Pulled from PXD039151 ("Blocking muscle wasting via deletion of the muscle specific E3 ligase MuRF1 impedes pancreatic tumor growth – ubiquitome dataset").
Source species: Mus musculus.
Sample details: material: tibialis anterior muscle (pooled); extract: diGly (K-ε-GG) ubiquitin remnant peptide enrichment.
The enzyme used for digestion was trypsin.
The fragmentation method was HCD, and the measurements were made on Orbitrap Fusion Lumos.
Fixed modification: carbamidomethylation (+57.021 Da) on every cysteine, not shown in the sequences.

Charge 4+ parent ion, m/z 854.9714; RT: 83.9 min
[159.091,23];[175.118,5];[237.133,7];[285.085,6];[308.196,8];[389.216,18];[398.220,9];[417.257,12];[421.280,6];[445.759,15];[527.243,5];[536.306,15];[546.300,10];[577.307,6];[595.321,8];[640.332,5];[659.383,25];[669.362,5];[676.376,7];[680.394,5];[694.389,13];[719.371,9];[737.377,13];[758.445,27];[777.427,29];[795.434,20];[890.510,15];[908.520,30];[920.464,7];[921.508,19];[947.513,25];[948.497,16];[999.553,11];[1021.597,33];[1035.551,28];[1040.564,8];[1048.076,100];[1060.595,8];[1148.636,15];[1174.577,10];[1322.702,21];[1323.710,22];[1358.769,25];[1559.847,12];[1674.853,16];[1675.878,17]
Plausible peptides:
1) HVSLGTVTLLWDPPLIDGGSPIINYVIEK[+114.0429]R (confidence 99%)
Molecular formula: C157H250N40O45 | Monoisotopic mass: 3415.8504 Da | Matched intensity: 82% | Neutral mass: 3415.856 Da | Stretches of unproven order: H1-V2, S3-T6, W11-D12, P14-I16, G18-S20, P21-I22
Labelled peaks: imm. W at 159.091, y1 at 175.118, b2 at 237.133, int(PPL) at 308.196, b8-H2O++ at 389.216, b8++ at 398.220, y2 at 417.257, int(PPLI) at 421.280, b9-H2O++ at 445.759, int(PPLID) at 536.306, y3 at 546.300, b6-H2O at 577.307, b6 at 595.321, y4 at 659.383, b7-H2O at 676.376, b7 at 694.389, y5 at 758.445, b8-H2O at 777.427, b8 at 795.434, b9-H2O at 890.510, b9 at 908.520, y6 at 921.508, y17++ at 999.553, b10 at 1021.597, y7 at 1035.551, y18++ at 1048.076, y8 at 1148.636, b12 at 1322.702, b12 13C at 1323.710, y10 at 1358.769, y13 at 1559.847, y14 at 1674.853